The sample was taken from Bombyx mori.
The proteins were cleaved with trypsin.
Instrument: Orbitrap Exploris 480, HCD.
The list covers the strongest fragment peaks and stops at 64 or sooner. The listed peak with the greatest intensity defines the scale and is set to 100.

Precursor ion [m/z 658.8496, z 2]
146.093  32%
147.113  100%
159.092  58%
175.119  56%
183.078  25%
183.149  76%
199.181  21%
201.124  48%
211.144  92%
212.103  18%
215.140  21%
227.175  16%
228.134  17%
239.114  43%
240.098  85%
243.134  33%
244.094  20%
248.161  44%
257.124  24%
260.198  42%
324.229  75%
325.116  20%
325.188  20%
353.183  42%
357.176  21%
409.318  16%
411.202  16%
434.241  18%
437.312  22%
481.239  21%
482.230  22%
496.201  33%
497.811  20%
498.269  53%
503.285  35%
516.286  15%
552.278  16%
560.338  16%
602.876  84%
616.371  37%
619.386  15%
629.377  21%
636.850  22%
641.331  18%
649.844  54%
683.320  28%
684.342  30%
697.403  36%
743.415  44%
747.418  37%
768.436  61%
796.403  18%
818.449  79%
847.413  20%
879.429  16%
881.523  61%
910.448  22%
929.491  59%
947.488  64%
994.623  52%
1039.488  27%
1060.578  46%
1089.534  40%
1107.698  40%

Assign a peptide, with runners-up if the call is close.
- QQLEAMLNELK (confidence 0.99)

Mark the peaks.
* 147.113 = y1
* 240.098 = b2-NH3
* 818.449 = y7
* 947.488 = y8
* 929.491 = y8-H2O
* 649.844 = parent-H2O^2
* 1060.578 = y9
* 239.114 = b2-H2O
* 260.198 = y2
* 353.183 = b3-NH3
* 747.418 = y6
* 616.371 = y5
* 503.285 = y4
* 683.320 = b6-H2O
* 1039.488 = b9-H2O
* 257.124 = b2
* 482.230 = b4-NH3
* 910.448 = b8-H2O
* 357.176 = int LNE
* 481.239 = b4-H2O
* 796.403 = b7-H2O
* 552.278 = b5-H2O
Further peaks fit a co-eluting peptide: LPLLLAHALTQK, 2+, precursor 659.42. Ions: b2 211.144, b3 324.229, b4 437.312, y5 560.338, y6 697.403, y7 768.436, y8 881.523, y10 1107.698